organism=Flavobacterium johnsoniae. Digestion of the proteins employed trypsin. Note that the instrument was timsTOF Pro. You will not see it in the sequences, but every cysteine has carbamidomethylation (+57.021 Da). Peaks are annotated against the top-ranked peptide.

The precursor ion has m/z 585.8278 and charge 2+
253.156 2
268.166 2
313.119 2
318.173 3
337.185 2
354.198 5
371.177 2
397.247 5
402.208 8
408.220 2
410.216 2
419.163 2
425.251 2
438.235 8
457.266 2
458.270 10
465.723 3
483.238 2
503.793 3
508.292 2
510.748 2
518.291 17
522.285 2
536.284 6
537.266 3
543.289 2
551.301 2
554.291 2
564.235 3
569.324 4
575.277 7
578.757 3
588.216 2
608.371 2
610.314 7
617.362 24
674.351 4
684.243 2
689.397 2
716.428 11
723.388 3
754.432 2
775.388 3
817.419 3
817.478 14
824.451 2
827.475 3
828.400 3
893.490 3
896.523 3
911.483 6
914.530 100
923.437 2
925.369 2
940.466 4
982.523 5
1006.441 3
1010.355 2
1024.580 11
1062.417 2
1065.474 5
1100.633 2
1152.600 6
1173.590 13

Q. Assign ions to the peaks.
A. 318.173 -> y3, 518.291 -> y5, 536.284 -> b6-H2O, 537.266 -> b6-NH3, 554.291 -> b6, 617.362 -> y6, 716.428 -> y7, 817.478 -> y8, 896.523 -> y9-H2O, 914.530 -> y9, 1024.580 -> y10-H2O

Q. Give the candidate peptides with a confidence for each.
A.
#1 AGQPTVVVTGNK | 99%

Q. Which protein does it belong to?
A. GldM (gldM, Q5EGM3), residues 456 to 467; it is shared, with other genes numbering 1.

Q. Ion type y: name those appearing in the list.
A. y3, y5, y6, y7, y8 and y9.

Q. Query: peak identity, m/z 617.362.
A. The peak at m/z 617.362 is y6: the last 6 residues (VVTGNK), charge 1+.